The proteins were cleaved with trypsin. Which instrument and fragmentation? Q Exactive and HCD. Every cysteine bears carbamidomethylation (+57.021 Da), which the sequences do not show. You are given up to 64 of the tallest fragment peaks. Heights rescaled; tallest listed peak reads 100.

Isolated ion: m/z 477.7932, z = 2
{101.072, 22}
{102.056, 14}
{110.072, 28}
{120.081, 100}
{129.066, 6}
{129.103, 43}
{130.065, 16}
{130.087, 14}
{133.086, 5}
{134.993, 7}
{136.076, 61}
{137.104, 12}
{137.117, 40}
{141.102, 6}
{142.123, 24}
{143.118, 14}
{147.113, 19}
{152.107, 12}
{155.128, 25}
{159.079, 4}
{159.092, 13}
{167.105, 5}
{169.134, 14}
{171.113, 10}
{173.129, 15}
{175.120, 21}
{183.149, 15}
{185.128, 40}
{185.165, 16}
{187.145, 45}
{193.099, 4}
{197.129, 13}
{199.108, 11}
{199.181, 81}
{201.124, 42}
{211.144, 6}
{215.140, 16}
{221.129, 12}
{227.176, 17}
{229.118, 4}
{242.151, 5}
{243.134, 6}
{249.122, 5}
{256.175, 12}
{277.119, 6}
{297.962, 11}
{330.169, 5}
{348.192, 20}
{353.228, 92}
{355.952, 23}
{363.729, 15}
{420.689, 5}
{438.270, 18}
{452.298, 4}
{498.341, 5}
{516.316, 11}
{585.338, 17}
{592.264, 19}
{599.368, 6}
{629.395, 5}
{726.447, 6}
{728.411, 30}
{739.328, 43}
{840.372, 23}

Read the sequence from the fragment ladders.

Precursor m/z 477.7932 at 2+ works out to 953.572 Da neutral mass.

The y series goes from the C-terminus, and its starting value is water plus a proton (19.018):
y1 155.128: +136.110 = K(+8.01)
y2 256.175: +101.047 = T
y3 353.228: +97.053 = P
y4 452.298: +99.070 = V
y5 599.368: +147.070 = F
y6 728.411: +129.043 = E
From the final y ion to the full peptide (MH+): 226.17 = tentatively L/I + L/I

Reading, N- to C-terminus: [gap 226.17]EFVPTK(+8.01) (unresolved stretches are given as masses).

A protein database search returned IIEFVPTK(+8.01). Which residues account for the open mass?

226.17: II, 226.168 by calculation
The peptide's calculated mass is 953.568 Da.

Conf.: 0.99
Peak identities: E immonium = 102.06; F immonium = 120.08; y1-H2O+ = 137.12; y1+ = 155.13; a2+ = 199.18; b2+ = 227.18; y2+ = 256.18; y3+ = 353.23; y4+ = 452.30; y5+ = 599.37; y6+ = 728.41